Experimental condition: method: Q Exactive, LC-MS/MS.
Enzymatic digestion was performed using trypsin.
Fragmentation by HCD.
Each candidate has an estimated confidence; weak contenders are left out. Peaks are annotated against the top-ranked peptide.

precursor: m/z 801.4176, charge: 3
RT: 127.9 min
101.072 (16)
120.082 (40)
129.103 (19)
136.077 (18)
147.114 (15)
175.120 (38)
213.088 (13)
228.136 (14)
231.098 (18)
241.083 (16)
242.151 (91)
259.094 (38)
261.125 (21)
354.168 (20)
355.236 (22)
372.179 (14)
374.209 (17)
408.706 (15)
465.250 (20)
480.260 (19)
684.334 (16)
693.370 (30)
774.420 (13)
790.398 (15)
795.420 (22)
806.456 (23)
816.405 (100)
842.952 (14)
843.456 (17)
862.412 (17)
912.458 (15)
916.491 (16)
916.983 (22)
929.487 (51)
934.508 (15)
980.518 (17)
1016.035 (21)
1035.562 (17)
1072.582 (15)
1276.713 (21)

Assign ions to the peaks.
m/z 175.120: y1 +R
m/z 480.260: y4 +AFS
m/z 693.370: y6 +NV
m/z 806.456: y7 +L
m/z 934.508: y8 +Q
m/z 1035.562: y9 +T
m/z 1276.713: y12 +GAL
m/z 774.420: y14++ +RD
m/z 842.952: y15++ +H
m/z 916.491: y16++ +F
m/z 980.518: y17++ +Q
m/z 1016.035: y18++ +A
m/z 1072.582: y19++ +L
m/z 259.094: b2 +EE
m/z 372.179: b3 +L
m/z 684.334: b12++
m/z 912.458: b16++
m/z 241.083: b2-H2O
m/z 354.168: b3-H2O
m/z 231.098: a2
m/z 795.420: precursor-H2O+++
m/z 228.136: int(LN)
m/z 242.151: int(QL)
m/z 101.072: Q immonium
m/z 120.082: F immonium
m/z 843.456: y15++ M+1

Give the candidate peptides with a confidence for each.
EELAQFHRDGALTQLNVAFSR [99%]

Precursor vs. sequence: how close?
+7.1 ppm, based on a calculated m/z of 801.4119.

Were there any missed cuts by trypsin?
Missed sites: 1, after R8.

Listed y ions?
y1, y4, y6, y7, y8, y9, y12, y14, y15, y16, y17, y18 and y19.